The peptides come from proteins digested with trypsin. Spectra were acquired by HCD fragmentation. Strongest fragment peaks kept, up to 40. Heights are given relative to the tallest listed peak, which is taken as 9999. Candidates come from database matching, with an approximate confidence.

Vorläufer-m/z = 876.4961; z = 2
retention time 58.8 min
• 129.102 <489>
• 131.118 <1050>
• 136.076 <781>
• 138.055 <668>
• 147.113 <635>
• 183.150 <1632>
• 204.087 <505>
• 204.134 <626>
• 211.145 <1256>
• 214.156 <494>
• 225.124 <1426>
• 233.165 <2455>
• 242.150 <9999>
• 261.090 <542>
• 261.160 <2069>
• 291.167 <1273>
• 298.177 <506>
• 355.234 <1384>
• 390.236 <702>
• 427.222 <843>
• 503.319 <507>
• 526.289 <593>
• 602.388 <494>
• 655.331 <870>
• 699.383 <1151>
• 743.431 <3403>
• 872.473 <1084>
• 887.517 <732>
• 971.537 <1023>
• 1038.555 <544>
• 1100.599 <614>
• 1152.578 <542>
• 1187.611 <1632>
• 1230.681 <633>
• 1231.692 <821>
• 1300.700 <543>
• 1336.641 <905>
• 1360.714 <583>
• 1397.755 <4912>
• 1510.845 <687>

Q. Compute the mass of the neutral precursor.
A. The m/z less the proton mass (1.00728), all multiplied by 2, is 1750.978 Da.

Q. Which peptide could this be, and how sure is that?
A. IQIPLSEVEPASEIVK (prob. 99%)

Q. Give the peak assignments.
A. 129.102: y1-H2O, 147.113: y1, 183.150: IP-CO internal, 211.145: IP internal, 214.156: a2, 225.124: b2-NH3, 242.150: b2, 298.177: PLS internal, 355.234: b3, 427.222: PLSE internal, 526.289: PLSEV internal, 655.331: PLSEVE internal, 699.383: y13^2, 743.431: y7, 872.473: y8, 971.537: y9, 1187.611: y11, 1300.700: y12, 1397.755: y13, 1510.845: y14
Further peaks fit a co-eluting peptide: FIMESGAQGVEVIVSGK (2+), giving 204.134: y2, 261.160: b2, 291.167: y3, 390.236: y4, 503.319: y5, 602.388: y6, 887.517: y9